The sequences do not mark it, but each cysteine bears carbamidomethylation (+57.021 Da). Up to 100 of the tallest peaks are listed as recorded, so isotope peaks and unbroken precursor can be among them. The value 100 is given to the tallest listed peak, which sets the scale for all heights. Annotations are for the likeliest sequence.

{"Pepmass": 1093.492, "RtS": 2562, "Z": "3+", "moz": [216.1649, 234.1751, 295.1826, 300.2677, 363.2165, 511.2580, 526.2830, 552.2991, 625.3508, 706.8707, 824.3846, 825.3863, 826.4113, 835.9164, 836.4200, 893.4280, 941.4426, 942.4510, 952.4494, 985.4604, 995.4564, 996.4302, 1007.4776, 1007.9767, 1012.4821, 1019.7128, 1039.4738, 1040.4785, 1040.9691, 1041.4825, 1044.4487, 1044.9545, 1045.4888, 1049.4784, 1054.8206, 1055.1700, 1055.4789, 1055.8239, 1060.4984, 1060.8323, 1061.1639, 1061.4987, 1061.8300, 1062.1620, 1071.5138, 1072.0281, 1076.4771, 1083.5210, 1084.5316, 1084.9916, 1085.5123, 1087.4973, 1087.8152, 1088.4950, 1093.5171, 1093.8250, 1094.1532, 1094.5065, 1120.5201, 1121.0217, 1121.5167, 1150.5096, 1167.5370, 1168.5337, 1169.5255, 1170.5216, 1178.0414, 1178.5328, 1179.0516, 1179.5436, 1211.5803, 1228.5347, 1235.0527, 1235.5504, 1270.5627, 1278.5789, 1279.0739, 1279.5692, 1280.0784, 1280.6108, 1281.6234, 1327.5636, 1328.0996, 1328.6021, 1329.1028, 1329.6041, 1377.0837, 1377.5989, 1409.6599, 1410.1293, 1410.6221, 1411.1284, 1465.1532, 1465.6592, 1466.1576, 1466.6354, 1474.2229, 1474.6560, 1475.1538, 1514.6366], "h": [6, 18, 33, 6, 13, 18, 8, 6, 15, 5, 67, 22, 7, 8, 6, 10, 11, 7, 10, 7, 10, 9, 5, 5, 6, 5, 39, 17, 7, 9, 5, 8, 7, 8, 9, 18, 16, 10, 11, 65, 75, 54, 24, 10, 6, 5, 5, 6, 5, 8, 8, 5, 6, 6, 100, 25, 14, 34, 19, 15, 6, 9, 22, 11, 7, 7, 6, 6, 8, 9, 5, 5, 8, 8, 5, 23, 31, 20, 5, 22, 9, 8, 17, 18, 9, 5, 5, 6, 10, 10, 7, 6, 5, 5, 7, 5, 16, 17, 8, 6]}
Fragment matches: y3 +GGR[+6.0201] at 295.1826, y5 +TD at 511.2580, y8 +PTD at 824.3846, y9 +Q at 952.4494, y10 +S at 1039.4738, y11 +Q at 1167.5370, y12 +L at 1280.6108, y13^2 +K[+4.0251] at 706.8707, y15^2 +EE at 835.9164, y16^2 +D at 893.4280, y24^2 at 1327.5636, y25^2 +V at 1377.0837, b2 +TK[+4.0251] at 234.1751, b3 +E at 363.2165, b4 +Y at 526.2830, b5 +V at 625.3508, b7 +SN at 826.4113, b8 +D at 941.4426, b9 +A at 1012.4821, b10 +A at 1083.5210, b11 +Q at 1211.5803, y11-NH3 at 1150.5096, y18-H3PO4^2 at 985.4604, y19-H3PO4^2 at 1049.4784, y20-H3PO4^2 at 1084.9916, y21-H3PO4^2 at 1120.5201, y22-H3PO4^2 at 1178.0414, y23-H3PO4^2 at 1235.0527, y24-H3PO4^2 at 1278.5789, y25-H3PO4^2 at 1328.0996, y26-H3PO4^2 at 1409.6599, y27-NH3^2 at 1514.6366, b2-H2O at 216.1649, b9-NH3 at 995.4564, b18-H3PO4^2 at 1007.4776, b19-H3PO4^2 at 1071.5138, b21-H3PO4^2 at 1179.0516, p-H3PO4^3 at 1060.8323, p-H2O^3 at 1087.4973, p-NH3^3 at 1087.8152, y8 13C at 825.3863, y15^2 13C at 836.4200, b8 13C at 942.4510, b18-H3PO4^2 13C at 1007.9767, y10 13C at 1040.4785, y10 13C2 at 1041.4825, p-H3PO4^3 13C at 1061.1639, p-H3PO4^3 13C2 at 1061.4987, p-H3PO4^3 13C3 at 1061.8300, b10 13C at 1084.5316, y21-H3PO4^2 13C at 1121.0217, y21-H3PO4^2 13C2 at 1121.5167, y11 13C at 1168.5337, y22-H3PO4^2 13C at 1178.5328, b21-H3PO4^2 13C at 1179.5436, y23-H3PO4^2 13C at 1235.5504, y24-H3PO4^2 13C at 1279.0739, y24-H3PO4^2 13C2 at 1279.5692, y24-H3PO4^2 13C3 at 1280.0784, y12 13C at 1281.6234, y25-H3PO4^2 13C at 1328.6021, y25-H3PO4^2 13C2 at 1329.1028, y25-H3PO4^2 13C3 at 1329.6041
ID: TK[+4.0251]EYVSNDAAQS[+79.9663]DDEEK[+4.0251]LQSQPTDTDGGR[+6.0201] - 0.99
Matched intensity: 68%
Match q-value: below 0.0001
Organism: Homo sapiens
Precursor neutral mass: 3277.454 Da
Residues whose order the peaks leave open: T1-K2, S6-N7, S12-D13, P22-D24, T25-D26, G27-R29

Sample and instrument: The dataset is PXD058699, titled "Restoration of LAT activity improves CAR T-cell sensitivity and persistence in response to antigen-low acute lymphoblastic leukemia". Organism: Homo sapiens. Experimental condition: strain: Jurkat (CD22BBz CAR clone) co-incubated with NALM6; material: cells; time: 15 min co-incubation; extract: phosphopeptides (TiO2 and Fe-NTA enrichment); fraction: high pH fraction 5. For digestion, trypsin was used. Recorded with HCD fragmentation (instrument: Q Exactive HF-X).